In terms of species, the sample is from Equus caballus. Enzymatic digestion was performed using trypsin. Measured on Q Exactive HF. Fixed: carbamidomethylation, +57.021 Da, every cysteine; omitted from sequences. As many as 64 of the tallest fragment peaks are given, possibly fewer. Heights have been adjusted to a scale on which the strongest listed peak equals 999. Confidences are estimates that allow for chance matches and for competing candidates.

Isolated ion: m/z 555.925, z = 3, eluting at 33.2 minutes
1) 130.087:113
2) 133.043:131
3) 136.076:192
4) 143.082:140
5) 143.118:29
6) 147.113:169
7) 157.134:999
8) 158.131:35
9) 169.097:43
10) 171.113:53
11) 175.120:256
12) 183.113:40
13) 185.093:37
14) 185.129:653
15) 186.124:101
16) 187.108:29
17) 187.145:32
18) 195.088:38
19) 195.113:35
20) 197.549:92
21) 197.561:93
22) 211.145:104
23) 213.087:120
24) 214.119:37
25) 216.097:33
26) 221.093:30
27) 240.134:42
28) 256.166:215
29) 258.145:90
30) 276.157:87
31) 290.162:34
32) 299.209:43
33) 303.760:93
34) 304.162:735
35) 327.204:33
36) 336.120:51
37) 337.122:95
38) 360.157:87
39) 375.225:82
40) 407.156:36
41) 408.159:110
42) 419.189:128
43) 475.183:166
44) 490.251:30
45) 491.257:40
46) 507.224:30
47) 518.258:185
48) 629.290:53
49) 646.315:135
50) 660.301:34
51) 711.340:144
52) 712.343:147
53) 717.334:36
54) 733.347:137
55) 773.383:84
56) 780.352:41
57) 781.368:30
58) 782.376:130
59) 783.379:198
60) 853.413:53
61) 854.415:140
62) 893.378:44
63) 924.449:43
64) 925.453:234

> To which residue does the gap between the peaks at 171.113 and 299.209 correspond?
The spacing of 128.096 matches lysine (K), whose residue mass is 128.095.

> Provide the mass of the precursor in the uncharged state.
1664.753 Da [(m/z − 1.00728) × 3].

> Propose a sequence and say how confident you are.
{"LGKPDFDCSQVDER": "almost certain, 99%"}

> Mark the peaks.
133.04 [Imm-C(cam)]; 143.12 [a2]; 171.11 [b2]; 175.12 [y1]; 299.21 [b3]; 304.16 [y2]; 360.16 [internal PDF]; 419.19 [y3]; 475.18 [internal PDFD]; 518.26 [y4]; 629.29 [y5-NH3]; 646.32 [y5]; 733.35 [y6]; 773.38 [b7]; 893.38 [y7]

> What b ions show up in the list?
b2, b3 and b7.